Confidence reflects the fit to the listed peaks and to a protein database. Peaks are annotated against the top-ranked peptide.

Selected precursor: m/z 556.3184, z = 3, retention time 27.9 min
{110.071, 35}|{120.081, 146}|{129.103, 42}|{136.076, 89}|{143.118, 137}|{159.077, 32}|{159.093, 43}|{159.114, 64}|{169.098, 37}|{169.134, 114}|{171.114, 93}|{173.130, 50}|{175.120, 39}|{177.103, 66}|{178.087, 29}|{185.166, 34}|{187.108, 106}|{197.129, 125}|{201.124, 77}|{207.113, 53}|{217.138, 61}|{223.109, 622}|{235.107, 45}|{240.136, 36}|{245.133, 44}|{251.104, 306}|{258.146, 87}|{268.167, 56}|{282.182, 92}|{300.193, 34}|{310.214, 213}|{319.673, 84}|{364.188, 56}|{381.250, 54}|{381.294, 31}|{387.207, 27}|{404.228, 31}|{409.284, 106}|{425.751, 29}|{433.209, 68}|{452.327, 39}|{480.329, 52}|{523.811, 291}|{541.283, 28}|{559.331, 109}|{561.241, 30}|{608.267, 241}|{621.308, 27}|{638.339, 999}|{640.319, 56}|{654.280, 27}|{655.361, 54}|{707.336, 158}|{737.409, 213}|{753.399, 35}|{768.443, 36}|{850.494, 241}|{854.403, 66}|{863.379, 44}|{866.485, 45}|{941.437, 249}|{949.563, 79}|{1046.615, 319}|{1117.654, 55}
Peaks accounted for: Imm-H 110.071, Imm-Y 136.076, int VA-28 143.118, int SV-28 159.114, int AP 169.098, int PV-28 169.134, int VA 171.114, int IS-28 173.130, y1 175.120, int SV 187.108, int PV 197.129, int IS 201.124, a2 223.109, int SVA-18 240.136, b2 251.104, int SVA 258.146, int VAP 268.167, int ISV-18 282.182, int ISV 300.193, int PVL 310.214, y6(2+) 319.673, b3 364.188, int APVL 381.250, y4 404.228, int PVLV 409.284, y8(2+) 425.751, b4-18 433.209, y10(2+) 523.811, y5 541.283, y11(2+) 559.331, y6-17 621.308, y6 638.339, y7 737.409, y8 850.494, y9 949.563, y10 1046.615, y11 1117.654
Interpretation: SYISVAPVLVPHTAGR
Assignment confidence: 99%
Mods: none; Formula: C76H123N21O21; Intensity explained: 74%; Backbone bonds with an ion: 11 of 15; From protein: Small ribosomal subunit protein uS7 (rps7, Q6LXI3); Residues the ladder does not order: S1-Y2, S4-V5, T13-G15

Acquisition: The study's record names Nitratidesulfovibrio vulgaris str. Hildenborough and Methanococcus maripaludis S2. Sample details: material: whole cells; medium: CCMA medium, anaerobic, 37 °C; time: stationary phase. Protease: trypsin. Spectra were acquired by HCD fragmentation; the instrument was Orbitrap Exploris 480.